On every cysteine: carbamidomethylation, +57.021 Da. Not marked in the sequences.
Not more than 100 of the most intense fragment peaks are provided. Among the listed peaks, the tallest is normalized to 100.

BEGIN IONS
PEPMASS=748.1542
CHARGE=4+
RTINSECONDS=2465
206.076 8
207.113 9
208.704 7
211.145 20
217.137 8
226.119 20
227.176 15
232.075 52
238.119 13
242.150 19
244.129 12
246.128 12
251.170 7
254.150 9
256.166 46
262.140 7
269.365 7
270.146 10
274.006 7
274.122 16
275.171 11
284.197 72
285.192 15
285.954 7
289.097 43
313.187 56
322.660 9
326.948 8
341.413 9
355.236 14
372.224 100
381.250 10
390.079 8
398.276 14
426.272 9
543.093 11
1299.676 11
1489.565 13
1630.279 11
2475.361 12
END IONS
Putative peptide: GLIAAICAGPTALLAHGIAYGSTVTTHPGAK [0.60]
Measured neutral mass: 2988.588 Da
Labelled peaks: [(226.12, "internal AGP"), (242.15, "internal GIA"), (256.17, "internal IAA"), (270.15, "internal PTA"), (275.17, "y3"), (284.20, "b3"), (289.10, "internal CAG"), (355.24, "b4"), (372.22, "y4"), (398.28, "a5"), (426.27, "b5")]

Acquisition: Sample conditions: organism: Vibrio anguillarum. Digestion was done with trypsin. Instrument: Q Exactive, HCD.